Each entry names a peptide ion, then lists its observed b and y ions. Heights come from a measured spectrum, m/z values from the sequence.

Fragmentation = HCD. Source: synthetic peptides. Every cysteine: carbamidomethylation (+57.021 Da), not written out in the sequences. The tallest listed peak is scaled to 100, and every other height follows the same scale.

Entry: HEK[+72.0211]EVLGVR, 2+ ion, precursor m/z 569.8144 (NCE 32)
175.119 75.5 y1+
267.109 77.3 b2+
274.187 1.1 y2+
331.209 22.2 y3+
348.172 8.4 b5++
433.224 10.2 b7++
444.293 13.5 y4+
467.225 8.8 b3+
543.361 52.9 y5+
596.267 16.3 b4+
672.404 44.3 y6+
695.336 17.7 b5+
808.420 17.2 b6+
865.441 7.4 b7+
872.520 92.1 y7+
1001.563 100.0 y8+

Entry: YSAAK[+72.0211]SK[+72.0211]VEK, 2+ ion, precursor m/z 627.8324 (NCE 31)
147.113 40.0 y1+
251.103 46.5 b2+
276.155 41.9 y2+
297.150 3.7 b5++
322.140 22.3 b3+
375.224 25.4 y3+
393.177 11.5 b4+
431.748 18.9 y6++
467.266 21.6 y7++
502.785 13.3 y8++
546.301 5.1 y9++
554.780 5.2 b9++
575.340 11.8 y4+
593.293 4.2 b5+
662.372 100.0 y5+
680.325 1.6 b6+
862.488 79.8 y6+
880.441 5.2 b7+
933.525 65.9 y7+
1004.562 71.2 y8+
1091.594 56.5 y9+

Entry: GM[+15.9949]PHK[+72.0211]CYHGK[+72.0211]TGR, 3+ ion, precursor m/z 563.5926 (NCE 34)
175.119 5.1 y1+
205.064 28.5 b2+
232.140 8.8 y2+
333.188 13.4 y3+
364.196 18.1 y6++
533.304 15.2 y4+
590.326 100.0 y5+
727.385 38.8 y6+
890.448 21.0 y7+

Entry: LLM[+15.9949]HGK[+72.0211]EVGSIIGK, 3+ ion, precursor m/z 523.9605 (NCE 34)
147.113 40.9 y1+
159.113 3.8 y3++
204.134 100.0 y2+
227.175 19.6 b2+
317.218 69.2 y3+
384.707 5.3 b6++
430.302 10.7 y4+
449.229 22.5 b7++
511.270 4.3 b4+
517.334 19.2 y5+
568.291 5.0 b5+
574.356 95.6 y6+
598.835 29.7 y11++
627.332 5.3 b11++
672.353 25.3 y12++
673.424 38.1 y7+
728.895 19.7 y13++
768.407 18.1 b6+
802.467 24.9 y8+
897.450 44.3 b7+
996.518 7.0 b8+
1002.583 7.9 y9+
1059.604 23.2 y10+
1140.572 16.2 b10+
1196.663 8.4 y11+
1253.656 5.9 b11+